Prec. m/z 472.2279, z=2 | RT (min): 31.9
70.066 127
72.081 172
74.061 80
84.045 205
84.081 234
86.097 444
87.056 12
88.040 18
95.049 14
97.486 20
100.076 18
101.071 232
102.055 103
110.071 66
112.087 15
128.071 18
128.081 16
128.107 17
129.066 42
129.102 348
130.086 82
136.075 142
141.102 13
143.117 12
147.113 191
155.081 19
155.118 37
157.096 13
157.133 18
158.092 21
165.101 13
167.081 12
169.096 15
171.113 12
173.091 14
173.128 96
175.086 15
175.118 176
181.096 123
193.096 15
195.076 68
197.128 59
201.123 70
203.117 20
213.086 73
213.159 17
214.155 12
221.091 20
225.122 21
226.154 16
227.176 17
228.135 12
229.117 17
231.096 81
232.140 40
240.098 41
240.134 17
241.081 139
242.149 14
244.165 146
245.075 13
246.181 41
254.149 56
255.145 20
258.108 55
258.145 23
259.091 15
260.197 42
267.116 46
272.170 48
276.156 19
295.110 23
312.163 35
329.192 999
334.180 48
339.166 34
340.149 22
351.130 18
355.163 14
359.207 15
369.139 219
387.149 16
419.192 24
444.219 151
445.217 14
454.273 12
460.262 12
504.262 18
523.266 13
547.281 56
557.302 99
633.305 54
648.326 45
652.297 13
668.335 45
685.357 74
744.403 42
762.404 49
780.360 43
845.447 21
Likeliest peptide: EEQIDPGR (99%)
Modifications: none
Molecular formula: C38H62N12O16
Monoisotopic mass: 942.4407 Da
Backbone bonds with an ion: 6 of 7
Source protein: m7GpppN-mRNA hydrolase (DCP2, P53550)
Observed mass: 942.441 Da
Ion assignments:
* 70.066 = imm. P
* 84.045 = imm. E-H2O
* 86.097 = imm. L/I
* 88.040 = imm. D
* 101.071 = imm. Q
* 102.055 = a1
* 112.087 = imm. R-NH3
* 155.081 = internal PG
* 158.092 = y1-NH3
* 175.118 = y1
* 201.123 = internal ID-CO
* 213.086 = internal DP
* 214.155 = internal QI-CO
* 229.117 = internal ID
* 231.096 = a2
* 232.140 = y2
* 240.098 = internal EQ-H2O
* 241.081 = b2-H2O
* 242.149 = internal QI
* 258.108 = internal EQ
* 259.091 = b2
* 312.163 = y3-NH3
* 329.192 = y3
* 334.180 = y6-H2O^2
* 369.139 = b3-H2O
* 387.149 = b3
* 444.219 = y4
* 557.302 = y5
* 668.335 = y6-NH3
* 685.357 = y6

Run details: Species: Saccharomyces cerevisiae. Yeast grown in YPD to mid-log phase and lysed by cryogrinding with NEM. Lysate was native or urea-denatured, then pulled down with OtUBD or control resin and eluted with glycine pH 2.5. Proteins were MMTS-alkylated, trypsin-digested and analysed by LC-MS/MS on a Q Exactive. Sample details: material: whole cell lysate, affinity pulldown eluate; medium: YPD; time: mid-exponential phase. Cleavage enzyme: trypsin. Spectrometer: Q Exactive.